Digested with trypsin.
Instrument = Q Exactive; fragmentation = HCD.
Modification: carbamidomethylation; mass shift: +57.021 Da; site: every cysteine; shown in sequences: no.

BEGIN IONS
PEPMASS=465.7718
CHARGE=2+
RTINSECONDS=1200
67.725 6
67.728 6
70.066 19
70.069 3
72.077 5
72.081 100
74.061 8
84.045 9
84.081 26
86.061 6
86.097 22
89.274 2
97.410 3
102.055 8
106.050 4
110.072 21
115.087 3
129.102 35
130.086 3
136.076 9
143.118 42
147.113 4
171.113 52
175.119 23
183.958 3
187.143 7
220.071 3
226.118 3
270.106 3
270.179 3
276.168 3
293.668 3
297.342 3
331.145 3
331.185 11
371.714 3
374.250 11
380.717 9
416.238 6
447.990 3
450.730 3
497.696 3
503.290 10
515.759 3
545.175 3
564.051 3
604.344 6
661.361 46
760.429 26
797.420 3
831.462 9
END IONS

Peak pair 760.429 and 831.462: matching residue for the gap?
It works out to 71.033, which fits alanine (A) (residue mass 71.037).

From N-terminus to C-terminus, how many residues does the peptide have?
Peptide length = 10 residues.

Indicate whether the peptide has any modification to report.
No, none.

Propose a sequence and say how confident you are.
  VAVTGVGATR: 98%

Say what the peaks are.
y1 = 175.119; y2 = 276.168; y5 = 503.290; y7 = 661.361; y7^2 = 331.185; y8 = 760.429; y8^2 = 380.717; y9 = 831.462; y9^2 = 416.238; b2 = 171.113; b3 = 270.179; y8-H2O^2 = 371.714; a2 = 143.118; imm(V) = 72.081; imm(T) = 74.061